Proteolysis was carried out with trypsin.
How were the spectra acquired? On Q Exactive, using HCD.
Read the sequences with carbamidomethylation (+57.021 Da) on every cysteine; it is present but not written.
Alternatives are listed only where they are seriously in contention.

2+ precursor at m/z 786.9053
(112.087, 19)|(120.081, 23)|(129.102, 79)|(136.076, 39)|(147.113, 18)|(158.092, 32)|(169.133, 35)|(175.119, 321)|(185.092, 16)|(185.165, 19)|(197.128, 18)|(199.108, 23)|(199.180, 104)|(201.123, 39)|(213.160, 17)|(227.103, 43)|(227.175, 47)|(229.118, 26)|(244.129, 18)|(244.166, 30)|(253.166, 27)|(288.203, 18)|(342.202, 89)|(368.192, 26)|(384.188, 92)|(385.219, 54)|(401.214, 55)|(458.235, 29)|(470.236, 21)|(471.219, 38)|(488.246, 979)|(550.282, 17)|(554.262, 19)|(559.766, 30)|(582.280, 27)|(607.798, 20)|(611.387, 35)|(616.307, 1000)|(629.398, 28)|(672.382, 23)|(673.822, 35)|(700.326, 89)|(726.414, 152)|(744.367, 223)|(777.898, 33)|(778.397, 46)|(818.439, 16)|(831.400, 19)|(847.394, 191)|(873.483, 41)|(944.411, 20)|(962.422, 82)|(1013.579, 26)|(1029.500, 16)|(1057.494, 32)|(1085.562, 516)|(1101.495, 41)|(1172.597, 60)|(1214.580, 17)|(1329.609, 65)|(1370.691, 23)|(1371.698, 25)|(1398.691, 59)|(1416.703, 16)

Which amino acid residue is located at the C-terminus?
Arginine, written R.

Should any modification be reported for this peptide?
None to report.

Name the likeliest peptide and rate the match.
ILDIRDFPDSPER [0.99]

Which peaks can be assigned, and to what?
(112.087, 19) R-NH3 immonium|(120.081, 23) F immonium|(129.102, 79) n/a|(136.076, 39) n/a|(147.113, 18) n/a|(158.092, 32) y1-NH3|(169.133, 35) n/a|(175.119, 321) y1|(185.092, 16) SP internal|(185.165, 19) n/a|(197.128, 18) n/a|(199.108, 23) PE-CO internal|(199.180, 104) a2|(201.123, 39) LD-CO internal|(213.160, 17) n/a|(227.103, 43) PE internal|(227.175, 47) b2|(229.118, 26) LD internal|(244.129, 18) n/a|(244.166, 30) n/a|(253.166, 27) n/a|(288.203, 18) n/a|(342.202, 89) b3|(368.192, 26) n/a|(384.188, 92) y3-NH3|(385.219, 54) DIR internal|(401.214, 55) y3|(458.235, 29) n/a|(470.236, 21) y4-H2O|(471.219, 38) y4-NH3|(488.246, 979) y4|(550.282, 17) n/a|(554.262, 19) n/a|(559.766, 30) y9^2+|(582.280, 27) n/a|(607.798, 20) y10-NH3^2+|(611.387, 35) b5|(616.307, 1000) y10^2+|(629.398, 28) n/a|(672.382, 23) n/a|(673.822, 35) y11^2+|(700.326, 89) y6|(726.414, 152) b6|(744.367, 223) n/a|(777.898, 33) p-H2O^2+|(778.397, 46) p-NH3^2+|(818.439, 16) n/a|(831.400, 19) n/a|(847.394, 191) y7|(873.483, 41) b7|(944.411, 20) y8-H2O|(962.422, 82) y8|(1013.579, 26) n/a|(1029.500, 16) n/a|(1057.494, 32) n/a|(1085.562, 516) b9|(1101.495, 41) y9-NH3|(1172.597, 60) b10|(1214.580, 17) y10-NH3|(1329.609, 65) y11-NH3|(1370.691, 23) a12|(1371.698, 25) a12 M+1|(1398.691, 59) b12|(1416.703, 16) n/a

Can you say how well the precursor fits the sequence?
Since the calculated m/z is 786.9045, the error works out to +1.1 ppm.

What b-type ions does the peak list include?
b2, b3, b5, b6, b7, b9, b10 and b12.

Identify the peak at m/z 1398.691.
The signal at m/z 1398.691 corresponds to b12, namely the first 12 residues (ILDIRDFPDSPE), charge 1+.